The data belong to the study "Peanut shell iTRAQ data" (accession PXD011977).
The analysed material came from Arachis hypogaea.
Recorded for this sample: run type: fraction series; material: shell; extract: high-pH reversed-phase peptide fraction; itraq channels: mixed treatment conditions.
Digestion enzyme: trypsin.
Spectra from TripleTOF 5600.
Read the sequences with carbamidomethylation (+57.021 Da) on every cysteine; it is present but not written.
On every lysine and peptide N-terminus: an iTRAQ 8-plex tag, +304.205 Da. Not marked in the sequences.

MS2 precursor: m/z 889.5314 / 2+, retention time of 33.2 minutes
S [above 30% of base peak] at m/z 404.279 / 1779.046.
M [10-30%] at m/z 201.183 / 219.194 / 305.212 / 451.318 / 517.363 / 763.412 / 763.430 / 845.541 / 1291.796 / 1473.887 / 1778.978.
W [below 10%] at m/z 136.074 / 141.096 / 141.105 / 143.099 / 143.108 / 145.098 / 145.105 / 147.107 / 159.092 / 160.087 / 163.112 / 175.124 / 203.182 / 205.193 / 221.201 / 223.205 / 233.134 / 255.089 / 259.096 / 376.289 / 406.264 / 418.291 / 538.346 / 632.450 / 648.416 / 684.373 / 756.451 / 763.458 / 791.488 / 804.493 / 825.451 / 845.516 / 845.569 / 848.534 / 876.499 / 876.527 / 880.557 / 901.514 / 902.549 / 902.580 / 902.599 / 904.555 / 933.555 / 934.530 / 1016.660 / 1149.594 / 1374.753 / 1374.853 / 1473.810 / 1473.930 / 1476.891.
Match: VLMDIGPPLSK
Confidence in the match: confident
PTMs: only the fixed ones; Elemental formula: C67[13C]14H140N18[15N]2O21S; Error: -8.5 ppm; Intensity explained: 28%; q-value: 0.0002; Order not shown by the fragments: P7-L9
Annotation:
305.212  cleaved tag
376.289  a1
404.279  b1
451.318  y1
517.363  b2
538.346  y2
648.416  b3
763.430  b4
845.541  y5
876.527  b5
902.549  y6
933.555  b6